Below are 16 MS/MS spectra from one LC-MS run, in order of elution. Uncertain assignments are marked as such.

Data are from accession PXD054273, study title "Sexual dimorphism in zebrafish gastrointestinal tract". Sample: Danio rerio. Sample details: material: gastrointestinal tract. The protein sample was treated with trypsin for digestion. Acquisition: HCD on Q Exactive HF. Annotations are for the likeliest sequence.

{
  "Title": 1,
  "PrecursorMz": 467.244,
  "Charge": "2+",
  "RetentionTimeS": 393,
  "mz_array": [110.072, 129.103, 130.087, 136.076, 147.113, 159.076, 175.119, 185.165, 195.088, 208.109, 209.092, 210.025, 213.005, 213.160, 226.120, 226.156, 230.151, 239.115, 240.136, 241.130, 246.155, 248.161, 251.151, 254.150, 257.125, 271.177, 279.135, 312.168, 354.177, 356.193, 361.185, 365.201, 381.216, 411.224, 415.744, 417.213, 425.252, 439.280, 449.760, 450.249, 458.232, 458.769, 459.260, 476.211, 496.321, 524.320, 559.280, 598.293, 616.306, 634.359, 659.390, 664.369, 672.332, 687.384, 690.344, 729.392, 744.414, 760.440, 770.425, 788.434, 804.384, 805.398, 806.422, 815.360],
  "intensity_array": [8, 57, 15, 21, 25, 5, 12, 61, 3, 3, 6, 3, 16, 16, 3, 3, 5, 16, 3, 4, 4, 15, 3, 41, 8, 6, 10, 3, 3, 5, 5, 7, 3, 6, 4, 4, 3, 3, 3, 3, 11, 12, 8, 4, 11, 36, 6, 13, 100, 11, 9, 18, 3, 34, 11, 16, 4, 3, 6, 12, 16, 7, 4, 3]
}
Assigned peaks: y1 = 175.119 | y3 = 361.185 | y4 = 476.211 | y6 = 690.344 | y7 = 804.384 | y6-H2O = 672.332 | b2-NH3 = 226.120 | precursor-NH3 2+ = 458.232
Proposed peptide: KNTLDADR with an M+1 precursor
Reliability: 0.85
Runners-up: -
Modifications: none
Explained intensity: 8%
From protein: ferroxidase (hephl1a, X1WD76)
Precursor neutral mass: 932.473 Da (M+1 peak)

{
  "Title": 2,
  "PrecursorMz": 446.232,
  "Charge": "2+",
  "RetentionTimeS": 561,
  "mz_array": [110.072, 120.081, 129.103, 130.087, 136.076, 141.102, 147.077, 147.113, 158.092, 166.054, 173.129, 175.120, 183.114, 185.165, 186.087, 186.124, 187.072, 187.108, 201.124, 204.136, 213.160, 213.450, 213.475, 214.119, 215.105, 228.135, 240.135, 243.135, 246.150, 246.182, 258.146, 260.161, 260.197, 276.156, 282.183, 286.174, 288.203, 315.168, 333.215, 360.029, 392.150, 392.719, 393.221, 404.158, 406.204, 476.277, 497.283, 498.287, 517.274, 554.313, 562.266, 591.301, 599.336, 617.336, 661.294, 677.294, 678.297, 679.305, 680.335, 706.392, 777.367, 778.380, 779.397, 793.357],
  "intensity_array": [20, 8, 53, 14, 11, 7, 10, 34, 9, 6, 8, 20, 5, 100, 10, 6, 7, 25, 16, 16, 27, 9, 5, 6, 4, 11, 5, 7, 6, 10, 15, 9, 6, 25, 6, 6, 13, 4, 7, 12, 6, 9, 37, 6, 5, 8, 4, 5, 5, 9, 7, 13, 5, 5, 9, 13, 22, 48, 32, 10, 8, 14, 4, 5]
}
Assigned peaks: y1 = 147.113 | y2 = 276.156 | y5 = 679.305 | y6 = 778.380 | b2 = 213.160 | y1-H2O = 129.103 | y1-NH3 = 130.087 | y2-H2O = 258.146 | y5-H2O = 661.294 | a2 = 185.165 | NAW(+31.99) internal = 404.158
Proposed peptide: LVNAW(+31.99)EK
Reliability: 0.85
Runners-up: -
Modifications: dioxidation on W5
Explained intensity: 40%
From protein: Apolipoprotein A-II (apoa2, B3DFP9)
Precursor neutral mass: 890.449 Da

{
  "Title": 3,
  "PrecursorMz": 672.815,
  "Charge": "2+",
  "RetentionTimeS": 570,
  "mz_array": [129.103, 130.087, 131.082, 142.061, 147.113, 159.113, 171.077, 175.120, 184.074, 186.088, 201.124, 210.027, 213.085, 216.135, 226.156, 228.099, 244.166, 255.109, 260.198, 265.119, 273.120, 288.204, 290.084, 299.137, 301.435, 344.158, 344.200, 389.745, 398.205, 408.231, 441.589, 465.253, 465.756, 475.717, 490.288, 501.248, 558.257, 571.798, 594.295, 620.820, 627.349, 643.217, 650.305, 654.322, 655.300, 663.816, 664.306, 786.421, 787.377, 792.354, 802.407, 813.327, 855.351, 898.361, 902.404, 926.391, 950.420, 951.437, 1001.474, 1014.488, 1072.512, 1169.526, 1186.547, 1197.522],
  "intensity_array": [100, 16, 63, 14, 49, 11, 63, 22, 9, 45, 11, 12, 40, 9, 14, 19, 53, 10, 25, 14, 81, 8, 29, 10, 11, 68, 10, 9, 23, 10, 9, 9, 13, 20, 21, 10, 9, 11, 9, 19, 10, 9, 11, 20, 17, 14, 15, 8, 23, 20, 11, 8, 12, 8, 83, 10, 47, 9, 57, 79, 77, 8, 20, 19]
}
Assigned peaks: y1 = 147.113 | y2 = 260.198 | y4 = 490.288 | y5 = 627.349 | y6 = 787.377 | y7 = 902.404 | y8 = 1001.474 | y8 2+ = 501.248 | y9 = 1072.512 | y10 = 1186.547 | b2 = 273.120 | b3 = 344.158 | b5 = 558.257 | b7 = 855.351 | y1-H2O = 129.103 | y1-NH3 = 130.087 | y10-NH3 = 1169.526 | b2-H2O = 255.109 | a1 = 131.082 | precursor-H2O 2+ = 663.816 | precursor-NH3 2+ = 664.306 | NA internal = 186.088
Proposed peptide: (+57.02)-TNAVDC(+57.02)HTEIK
Reliability: 0.90
Runners-up: -
Modifications: carbamidomethylation on the N-terminus and carbamidomethylation on C6
Explained intensity: 51%
From protein: Tetraspanin (cd81a, Q6PFU1)
Precursor neutral mass: 1343.615 Da

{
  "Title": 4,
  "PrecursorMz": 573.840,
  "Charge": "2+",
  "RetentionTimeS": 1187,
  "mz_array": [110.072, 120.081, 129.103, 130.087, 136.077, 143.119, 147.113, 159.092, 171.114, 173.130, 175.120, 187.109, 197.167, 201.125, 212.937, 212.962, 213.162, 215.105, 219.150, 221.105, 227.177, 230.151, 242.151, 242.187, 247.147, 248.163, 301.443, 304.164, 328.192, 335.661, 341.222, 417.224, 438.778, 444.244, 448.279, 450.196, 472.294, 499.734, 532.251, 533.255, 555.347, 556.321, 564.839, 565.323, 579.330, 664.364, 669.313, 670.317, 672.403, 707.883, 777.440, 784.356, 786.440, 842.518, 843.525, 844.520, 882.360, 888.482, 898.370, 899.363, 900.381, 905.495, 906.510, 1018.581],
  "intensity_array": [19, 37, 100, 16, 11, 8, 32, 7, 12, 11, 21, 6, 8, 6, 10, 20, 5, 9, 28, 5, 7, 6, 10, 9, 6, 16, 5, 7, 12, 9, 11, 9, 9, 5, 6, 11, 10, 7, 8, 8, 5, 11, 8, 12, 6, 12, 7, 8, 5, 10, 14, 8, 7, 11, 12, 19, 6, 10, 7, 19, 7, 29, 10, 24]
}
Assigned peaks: y1 = 147.113 | y2 = 248.163 | y4 = 448.279 | y6 = 664.364 | y7 = 777.440 | y8 = 905.495 | y9 = 1018.581 | b2 = 242.187 | b7 = 786.440 | y1-H2O = 129.103 | y1-NH3 = 130.087 | y2-H2O = 230.151 | y8-NH3 = 888.482 | y8-H2O 2+ = 444.244 | precursor-H2O 2+ = 564.839 | precursor-NH3 2+ = 565.323
Proposed peptide: KLQLSESLTK
Reliability: 0.99
Runners-up: -
Modifications: none
Explained intensity: 38%
From protein: Apolipoprotein A-Ia (apoa1a, O42363)
Precursor neutral mass: 1145.665 Da
Termini: one end was not made by the enzyme

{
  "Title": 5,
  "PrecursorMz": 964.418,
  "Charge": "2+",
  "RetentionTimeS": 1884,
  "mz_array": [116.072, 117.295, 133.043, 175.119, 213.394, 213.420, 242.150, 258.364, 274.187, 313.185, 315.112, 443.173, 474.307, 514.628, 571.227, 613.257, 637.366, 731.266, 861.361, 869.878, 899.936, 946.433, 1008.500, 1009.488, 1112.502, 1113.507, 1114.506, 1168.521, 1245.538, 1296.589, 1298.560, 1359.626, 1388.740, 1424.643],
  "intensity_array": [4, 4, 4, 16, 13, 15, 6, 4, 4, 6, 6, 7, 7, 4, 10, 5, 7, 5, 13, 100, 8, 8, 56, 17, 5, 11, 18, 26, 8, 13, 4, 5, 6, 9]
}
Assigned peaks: y1 = 175.119 | y2 = 274.187 | y4 = 474.307 | y5 = 637.366 | y8 = 1008.500 | y9 = 1168.521 | y10 = 1296.589 | y11 = 1424.643 | y14 2+ = 869.878 | y14-NH3 2+ = 861.361 | PGC(+57.02) internal = 315.112 | PGC(+57.02)Q internal = 443.173 | PGC(+57.02)QQ internal = 571.227 | PGC(+57.02)QQC(+57.02) internal = 731.266 | imm. C(cam) = 133.043
Proposed peptide: STPGC(+57.02)QQC(+57.02)PNC(+57.02)YSLVR with an M+1 precursor
Reliability: 0.99
Runners-up: -
Modifications: carbamidomethylation on C5, carbamidomethylation on C8 and carbamidomethylation on C11
Explained intensity: 66%
From protein: Laminin subunit gamma-1 (lamc1, Q1LVF0)
Precursor neutral mass: 1926.821 Da (M+1 peak)

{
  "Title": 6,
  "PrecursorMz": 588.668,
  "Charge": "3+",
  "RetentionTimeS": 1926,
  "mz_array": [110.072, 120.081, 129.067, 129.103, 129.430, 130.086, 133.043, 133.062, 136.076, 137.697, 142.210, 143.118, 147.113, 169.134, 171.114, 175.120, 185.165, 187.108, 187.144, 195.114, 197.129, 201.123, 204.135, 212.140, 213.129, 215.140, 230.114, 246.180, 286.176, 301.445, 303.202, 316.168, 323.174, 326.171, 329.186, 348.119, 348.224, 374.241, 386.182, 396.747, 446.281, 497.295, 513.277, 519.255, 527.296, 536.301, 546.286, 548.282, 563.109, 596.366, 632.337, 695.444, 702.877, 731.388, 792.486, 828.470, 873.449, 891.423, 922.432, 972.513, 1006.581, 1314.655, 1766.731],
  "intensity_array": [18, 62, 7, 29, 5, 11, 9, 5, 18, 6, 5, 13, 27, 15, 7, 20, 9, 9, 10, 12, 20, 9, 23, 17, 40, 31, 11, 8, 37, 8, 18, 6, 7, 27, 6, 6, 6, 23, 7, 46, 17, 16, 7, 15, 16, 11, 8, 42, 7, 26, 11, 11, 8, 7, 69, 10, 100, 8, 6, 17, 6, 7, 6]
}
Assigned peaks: y1 = 175.120 | y3 = 497.295 | y4 = 596.366 | y5 = 695.444 | y5 2+ = 348.224 | y6 = 792.486 | y6 2+ = 396.747 | y7 2+ = 446.281 | y8 = 1006.581 | b4 = 548.282 | b5 2+ = 323.174 | b7 = 873.449 | b8 = 972.513 | b12 2+ = 731.388 | EVP internal = 326.171 | imm. H = 110.072 | imm. Y = 136.076
Proposed peptide: RYEVPIDVPVVH(+57.02)KR
Reliability: 0.55
Runners-up: RYEVPIDVPVVHK(+57.02)R, 0.20
Precursor neutral mass: 1762.982 Da

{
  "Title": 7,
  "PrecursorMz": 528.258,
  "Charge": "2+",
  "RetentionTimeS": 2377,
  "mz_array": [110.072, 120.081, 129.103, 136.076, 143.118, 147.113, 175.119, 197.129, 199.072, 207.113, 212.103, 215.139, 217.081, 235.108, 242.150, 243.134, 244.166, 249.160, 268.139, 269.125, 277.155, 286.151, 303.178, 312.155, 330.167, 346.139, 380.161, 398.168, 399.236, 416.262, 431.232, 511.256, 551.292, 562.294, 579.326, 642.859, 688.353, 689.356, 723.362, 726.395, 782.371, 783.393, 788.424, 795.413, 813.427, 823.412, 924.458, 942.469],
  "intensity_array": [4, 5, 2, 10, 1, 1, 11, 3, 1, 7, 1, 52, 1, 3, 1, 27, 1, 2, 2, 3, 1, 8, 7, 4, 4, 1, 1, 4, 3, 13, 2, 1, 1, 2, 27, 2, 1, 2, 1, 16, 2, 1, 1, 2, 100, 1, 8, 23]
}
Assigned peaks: y1 = 147.113 | y2 = 244.166 | y6 = 782.371 | y1-H2O = 129.103 | y4-NH3 2+ = 269.125 | imm. F = 120.081
Proposed peptide: SSVDLFM(+31.99)PK
Reliability: 0.35
Runners-up: -
Precursor neutral mass: 1054.501 Da

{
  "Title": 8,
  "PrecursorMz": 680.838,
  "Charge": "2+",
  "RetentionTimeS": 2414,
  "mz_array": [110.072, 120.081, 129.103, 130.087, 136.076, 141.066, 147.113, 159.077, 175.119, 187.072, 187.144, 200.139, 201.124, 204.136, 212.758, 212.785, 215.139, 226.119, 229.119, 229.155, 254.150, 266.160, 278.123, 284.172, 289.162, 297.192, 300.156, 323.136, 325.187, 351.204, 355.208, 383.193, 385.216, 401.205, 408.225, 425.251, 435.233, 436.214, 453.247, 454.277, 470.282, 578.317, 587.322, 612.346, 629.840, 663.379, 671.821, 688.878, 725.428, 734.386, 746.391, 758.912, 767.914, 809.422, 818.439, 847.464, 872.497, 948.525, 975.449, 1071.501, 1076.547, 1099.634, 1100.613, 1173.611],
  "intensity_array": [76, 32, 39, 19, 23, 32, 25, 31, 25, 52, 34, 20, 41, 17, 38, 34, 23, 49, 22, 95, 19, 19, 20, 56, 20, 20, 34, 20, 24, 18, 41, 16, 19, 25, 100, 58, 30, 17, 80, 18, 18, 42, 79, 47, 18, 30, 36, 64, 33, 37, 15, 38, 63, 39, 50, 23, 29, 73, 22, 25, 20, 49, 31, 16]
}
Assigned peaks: none
Proposed peptide: unassigned
Precursor neutral mass: 1359.661 Da

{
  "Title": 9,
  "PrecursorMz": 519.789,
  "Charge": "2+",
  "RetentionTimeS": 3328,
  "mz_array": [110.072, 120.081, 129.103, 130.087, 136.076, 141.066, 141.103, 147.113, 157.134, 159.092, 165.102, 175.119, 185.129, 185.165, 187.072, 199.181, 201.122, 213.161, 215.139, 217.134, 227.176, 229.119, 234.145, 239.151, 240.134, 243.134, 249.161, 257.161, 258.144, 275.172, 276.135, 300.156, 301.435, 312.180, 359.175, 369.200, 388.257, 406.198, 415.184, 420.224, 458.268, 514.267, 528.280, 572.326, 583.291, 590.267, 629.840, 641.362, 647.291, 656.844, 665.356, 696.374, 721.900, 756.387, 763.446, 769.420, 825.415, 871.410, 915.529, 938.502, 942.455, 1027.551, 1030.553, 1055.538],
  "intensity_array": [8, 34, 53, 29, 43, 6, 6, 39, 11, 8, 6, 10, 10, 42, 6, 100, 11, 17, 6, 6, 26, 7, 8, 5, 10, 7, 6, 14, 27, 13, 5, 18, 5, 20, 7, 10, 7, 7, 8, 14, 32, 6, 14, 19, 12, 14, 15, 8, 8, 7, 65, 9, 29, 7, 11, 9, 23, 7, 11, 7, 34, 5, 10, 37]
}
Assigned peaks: y1 = 147.113 | y2 = 234.145 | y3 = 420.224 | y4 = 583.291 | y5 = 696.374 | y6 = 825.415 | y7 = 938.502 | b2 = 213.161 | y1-H2O = 129.103 | y1-NH3 = 130.087 | a2 = 185.165 | EIY internal = 406.198 | imm. Y = 136.076 | imm. W = 159.092
Proposed peptide: VLEIYWSK with an M+1 precursor
Reliability: 0.99
Runners-up: -
Modifications: none
Explained intensity: 29%
From protein: Probable E3 ubiquitin-protein ligase HERC4 (herc56.1, A0AB32TSH0)
Precursor neutral mass: 1037.563 Da (M+1 peak)

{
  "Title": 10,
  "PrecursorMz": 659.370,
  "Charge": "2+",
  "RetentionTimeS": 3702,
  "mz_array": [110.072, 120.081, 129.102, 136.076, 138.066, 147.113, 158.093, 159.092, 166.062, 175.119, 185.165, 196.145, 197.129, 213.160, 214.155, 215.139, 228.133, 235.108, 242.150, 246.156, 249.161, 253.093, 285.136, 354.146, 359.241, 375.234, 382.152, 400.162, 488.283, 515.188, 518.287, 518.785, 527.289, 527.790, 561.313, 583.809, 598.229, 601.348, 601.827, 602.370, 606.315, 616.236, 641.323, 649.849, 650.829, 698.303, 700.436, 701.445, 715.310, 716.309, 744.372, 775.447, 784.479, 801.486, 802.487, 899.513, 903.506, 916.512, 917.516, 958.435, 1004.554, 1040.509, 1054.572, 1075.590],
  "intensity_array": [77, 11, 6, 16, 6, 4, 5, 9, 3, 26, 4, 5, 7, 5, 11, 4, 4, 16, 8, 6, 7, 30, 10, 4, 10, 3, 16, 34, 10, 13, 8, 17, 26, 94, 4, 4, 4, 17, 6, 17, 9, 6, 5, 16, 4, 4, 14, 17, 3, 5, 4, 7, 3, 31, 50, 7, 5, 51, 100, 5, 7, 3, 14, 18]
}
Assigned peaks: y1 = 175.119 | y3 = 375.234 | y4 = 561.313 | y6 = 775.447 | y7 = 903.506 | y8 = 1004.554 | y9 = 1075.590 | b2 = 242.150 | y1-NH3 = 158.093 | a2 = 214.155 | imm. W = 159.092
Proposed peptide: QIATQTLWSIR with an M+1 precursor
Reliability: 0.85
Runners-up: -
Modifications: none
Explained intensity: 11%
From protein: phosphatidylinositol-3,4,5-trisphosphate 5-phosphatase (inpp5d, A0A8M9Q0J1)
Precursor neutral mass: 1316.725 Da (M+1 peak)

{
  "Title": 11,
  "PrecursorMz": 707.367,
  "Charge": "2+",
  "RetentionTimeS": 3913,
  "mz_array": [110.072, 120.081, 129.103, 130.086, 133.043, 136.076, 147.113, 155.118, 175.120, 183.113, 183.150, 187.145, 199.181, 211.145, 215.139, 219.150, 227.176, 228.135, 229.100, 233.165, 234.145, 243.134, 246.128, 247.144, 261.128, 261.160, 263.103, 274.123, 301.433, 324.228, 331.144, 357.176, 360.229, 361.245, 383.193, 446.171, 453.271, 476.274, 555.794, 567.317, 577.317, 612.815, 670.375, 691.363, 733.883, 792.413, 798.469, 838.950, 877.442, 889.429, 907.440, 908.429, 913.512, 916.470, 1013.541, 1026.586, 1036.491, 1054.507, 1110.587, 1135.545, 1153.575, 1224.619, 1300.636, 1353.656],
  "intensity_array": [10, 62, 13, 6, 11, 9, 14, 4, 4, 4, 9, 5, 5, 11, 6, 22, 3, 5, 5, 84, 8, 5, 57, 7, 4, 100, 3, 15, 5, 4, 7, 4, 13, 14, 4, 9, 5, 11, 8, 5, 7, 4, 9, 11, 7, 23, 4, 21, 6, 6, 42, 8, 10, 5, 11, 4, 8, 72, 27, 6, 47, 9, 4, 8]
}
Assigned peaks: y1 = 147.113 | y3 = 361.245 | y4 = 476.274 | y5 = 577.317 | y6 = 691.363 | y7 = 792.413 | y8 = 907.440 | y9 = 1054.507 | y10 = 1153.575 | y11 = 1300.636 | b2 = 261.160 | b3 = 360.229 | y1-H2O = 129.103 | y1-NH3 = 130.086 | y8-H2O = 889.429 | y9-H2O = 1036.491 | a2 = 233.165 | TI-CO internal = 187.145 | TI internal = 215.139 | FV-CO internal = 219.150 | FV internal = 247.144 | FD internal = 263.103 | imm. F = 120.081
Proposed peptide: LFVFDTNTN(+0.98)TIK
Reliability: 0.99
Runners-up: -
Modifications: deamidation on N9
Explained intensity: 62%
From protein: Acta1 protein (dpp4, B5DDZ4)
Precursor neutral mass: 1412.719 Da

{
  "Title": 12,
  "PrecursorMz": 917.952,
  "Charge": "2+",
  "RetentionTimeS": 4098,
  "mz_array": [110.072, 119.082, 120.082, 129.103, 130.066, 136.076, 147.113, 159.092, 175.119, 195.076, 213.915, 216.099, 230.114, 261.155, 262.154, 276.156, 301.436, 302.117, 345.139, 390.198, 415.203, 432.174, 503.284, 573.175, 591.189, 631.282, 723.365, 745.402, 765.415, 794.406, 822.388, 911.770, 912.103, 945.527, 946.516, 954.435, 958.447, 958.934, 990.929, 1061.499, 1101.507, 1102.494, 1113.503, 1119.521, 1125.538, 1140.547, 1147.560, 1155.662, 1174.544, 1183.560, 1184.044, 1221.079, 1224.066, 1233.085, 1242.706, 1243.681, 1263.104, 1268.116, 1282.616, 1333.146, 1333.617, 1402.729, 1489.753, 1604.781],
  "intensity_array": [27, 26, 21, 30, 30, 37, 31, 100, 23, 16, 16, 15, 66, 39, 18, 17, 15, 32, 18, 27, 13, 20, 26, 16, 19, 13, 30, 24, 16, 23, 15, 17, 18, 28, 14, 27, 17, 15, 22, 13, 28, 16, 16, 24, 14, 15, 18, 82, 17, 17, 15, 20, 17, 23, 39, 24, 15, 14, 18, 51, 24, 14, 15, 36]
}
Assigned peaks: y1 = 147.113 | y2 = 276.156 | y6 = 745.402 | y8 = 945.527 | y10 = 1155.662 | y11 = 1242.706 | y12 = 1402.729 | y13 = 1489.753 | y14 = 1604.781 | b2 = 230.114 | b3 = 345.139 | b4 = 432.174 | y1-H2O = 129.103
Proposed peptide: TQDSC(+57.02)SPLSLQELVEK with an M+1 precursor
Reliability: 0.99
Runners-up: -
Modifications: carbamidomethylation on C5
Explained intensity: 27%
From protein: Protein transport protein Sec31A (sec31a, Q7SYD5)
Precursor neutral mass: 1833.889 Da (M+1 peak)

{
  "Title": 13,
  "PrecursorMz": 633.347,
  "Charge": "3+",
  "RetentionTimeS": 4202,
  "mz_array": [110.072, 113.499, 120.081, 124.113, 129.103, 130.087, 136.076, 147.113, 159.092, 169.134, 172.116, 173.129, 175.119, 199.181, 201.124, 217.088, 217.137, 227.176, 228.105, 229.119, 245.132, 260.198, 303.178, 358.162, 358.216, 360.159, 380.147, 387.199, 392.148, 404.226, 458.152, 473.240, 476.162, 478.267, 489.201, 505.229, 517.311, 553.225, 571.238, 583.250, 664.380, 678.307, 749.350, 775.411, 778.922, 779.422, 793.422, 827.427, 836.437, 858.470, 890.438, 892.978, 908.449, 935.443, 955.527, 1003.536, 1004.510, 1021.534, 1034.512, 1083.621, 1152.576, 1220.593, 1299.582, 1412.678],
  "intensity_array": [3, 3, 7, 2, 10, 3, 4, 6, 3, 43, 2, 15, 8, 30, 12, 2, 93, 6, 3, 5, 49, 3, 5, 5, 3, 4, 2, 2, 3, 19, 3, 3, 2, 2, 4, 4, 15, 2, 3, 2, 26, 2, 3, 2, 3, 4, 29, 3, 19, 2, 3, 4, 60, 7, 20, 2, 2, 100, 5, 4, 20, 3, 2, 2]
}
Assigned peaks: y1 = 147.113 | y2 = 260.198 | y7 = 858.470 | y8 = 955.527 | y8 2+ = 478.267 | y9 = 1083.621 | y14 2+ = 778.922 | y15 2+ = 836.437 | y16 2+ = 892.978 | b2 = 227.176 | y1-H2O = 129.103 | y1-NH3 = 130.087 | y15-H2O 2+ = 827.427 | a2 = 199.181 | imm. W = 159.092 | y14 2+ iso1 = 779.422
Proposed peptide: LIDGSESIKPPSWDILK
Reliability: 0.90
Runners-up: -
Modifications: none
Explained intensity: 17%
From protein: Collagen alpha-6(VI) chain isoform X1 (LOC100535278, A0AC58H351)
Precursor neutral mass: 1897.019 Da
Termini: one end was not made by the enzyme

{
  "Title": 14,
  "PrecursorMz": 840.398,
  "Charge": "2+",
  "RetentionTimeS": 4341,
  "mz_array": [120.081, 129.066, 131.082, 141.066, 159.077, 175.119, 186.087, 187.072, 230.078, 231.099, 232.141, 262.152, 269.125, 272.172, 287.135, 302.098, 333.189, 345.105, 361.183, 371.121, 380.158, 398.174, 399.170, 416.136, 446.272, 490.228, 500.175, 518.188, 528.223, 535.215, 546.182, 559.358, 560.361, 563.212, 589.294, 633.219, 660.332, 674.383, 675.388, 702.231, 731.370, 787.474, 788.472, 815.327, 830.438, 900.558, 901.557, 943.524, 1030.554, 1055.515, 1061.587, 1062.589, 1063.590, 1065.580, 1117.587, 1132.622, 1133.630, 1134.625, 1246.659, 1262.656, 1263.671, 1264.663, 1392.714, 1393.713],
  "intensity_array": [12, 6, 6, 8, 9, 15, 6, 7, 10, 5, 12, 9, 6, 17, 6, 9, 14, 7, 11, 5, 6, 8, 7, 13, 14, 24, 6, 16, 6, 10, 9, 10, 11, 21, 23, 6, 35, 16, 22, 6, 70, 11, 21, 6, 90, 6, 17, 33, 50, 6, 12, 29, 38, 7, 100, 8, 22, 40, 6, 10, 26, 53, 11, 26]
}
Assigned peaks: y1 = 175.119 | y2 = 232.141 | y3 = 361.183 | y4 = 490.228 | y5 = 589.294 | y6 = 660.332 | y7 = 731.370 | y8 = 830.438 | y9 = 943.524 | y10 = 1030.554 | y11 = 1117.587 | y12 = 1264.663 | b2 = 187.072 | b3 = 302.098 | b5 = 563.212 | b5-NH3 = 546.182 | b6-NH3 = 633.219 | a2 = 159.077 | a5 = 535.215 | DN internal = 230.078 | DDN internal = 345.105 | imm. F = 120.081
Proposed peptide: ADDNFSSIVAAVEEGR
Reliability: 0.99
Runners-up: -
Modifications: none
Explained intensity: 54%
Precursor neutral mass: 1678.781 Da
Termini: one end was not made by the enzyme

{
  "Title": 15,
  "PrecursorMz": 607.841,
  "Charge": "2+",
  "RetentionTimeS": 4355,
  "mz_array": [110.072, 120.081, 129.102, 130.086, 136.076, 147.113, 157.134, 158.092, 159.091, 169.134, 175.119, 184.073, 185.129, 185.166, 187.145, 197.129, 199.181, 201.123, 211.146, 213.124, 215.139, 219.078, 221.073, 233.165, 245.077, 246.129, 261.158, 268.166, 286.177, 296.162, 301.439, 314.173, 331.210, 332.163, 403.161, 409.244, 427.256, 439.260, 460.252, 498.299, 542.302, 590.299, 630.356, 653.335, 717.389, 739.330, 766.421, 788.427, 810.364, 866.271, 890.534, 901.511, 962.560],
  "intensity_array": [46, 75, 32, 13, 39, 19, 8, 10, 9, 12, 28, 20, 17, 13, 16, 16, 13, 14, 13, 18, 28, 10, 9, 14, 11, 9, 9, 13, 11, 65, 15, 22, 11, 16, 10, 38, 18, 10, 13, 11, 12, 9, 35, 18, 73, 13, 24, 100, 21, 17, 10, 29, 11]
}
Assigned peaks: y1 = 175.119 | y3 = 331.210 | y4 = 460.252 | y6 = 630.356 | y7 = 717.389 | y8 = 788.427 | y9 = 901.511 | b2 = 213.124 | b3 = 314.173 | b4 = 427.256 | y1-NH3 = 158.092 | b3-H2O = 296.162 | b4-H2O = 409.244 | a2 = 185.129 | a3 = 286.177 | TL-CO internal = 187.145 | TL-H2O internal = 197.129 | TL internal = 215.139
Proposed peptide: (+27.99)-IATLASGLEVGR
Reliability: 0.85
Runners-up: -
Modifications: formylation on the N-terminus
Explained intensity: 48%
Precursor neutral mass: 1213.667 Da

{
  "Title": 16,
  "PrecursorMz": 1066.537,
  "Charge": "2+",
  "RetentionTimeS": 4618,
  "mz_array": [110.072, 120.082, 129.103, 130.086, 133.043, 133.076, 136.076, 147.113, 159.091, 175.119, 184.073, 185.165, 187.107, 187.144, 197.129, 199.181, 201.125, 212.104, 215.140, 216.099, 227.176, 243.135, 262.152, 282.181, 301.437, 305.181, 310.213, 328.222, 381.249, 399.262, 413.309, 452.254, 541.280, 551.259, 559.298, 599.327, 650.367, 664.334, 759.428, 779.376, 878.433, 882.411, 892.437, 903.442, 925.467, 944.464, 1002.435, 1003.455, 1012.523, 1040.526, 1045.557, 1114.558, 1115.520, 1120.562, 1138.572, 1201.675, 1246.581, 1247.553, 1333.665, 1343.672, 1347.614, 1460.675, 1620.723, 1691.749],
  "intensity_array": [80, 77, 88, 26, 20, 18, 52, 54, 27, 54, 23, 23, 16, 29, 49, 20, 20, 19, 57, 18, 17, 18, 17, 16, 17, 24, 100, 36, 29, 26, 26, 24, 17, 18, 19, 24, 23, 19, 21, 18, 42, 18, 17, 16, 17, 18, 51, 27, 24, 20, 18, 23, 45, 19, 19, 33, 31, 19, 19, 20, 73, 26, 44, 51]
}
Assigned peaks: y1 = 147.113 | y3 = 305.181 | y4 = 452.254 | y5 = 599.327 | y8 = 1002.435 | y9 = 1115.520 | y10 = 1246.581 | y11 = 1347.614 | y12 = 1460.675 | y13 = 1620.723 | y14 = 1691.749 | b2 = 215.140 | b3 = 328.222 | y1-H2O = 129.103 | y1-NH3 = 130.086 | y2-NH3 = 187.107 | b2-H2O = 197.129 | b3-H2O = 310.213 | a2 = 187.144 | LI-CO internal = 199.181 | LI internal = 227.176 | TLIA internal = 399.262 | imm. F = 120.082 | imm. C(cam) = 133.043
Proposed peptide: ITLIAC(+57.02)ITMLC(+57.02)NEFFTGK
Reliability: 0.99
Runners-up: -
Modifications: carbamidomethylation on C6 and carbamidomethylation on C11
Explained intensity: 51%
From protein: Protein S100 (icn, Q6XG62)
Precursor neutral mass: 2131.059 Da
Termini: one end was not made by the enzyme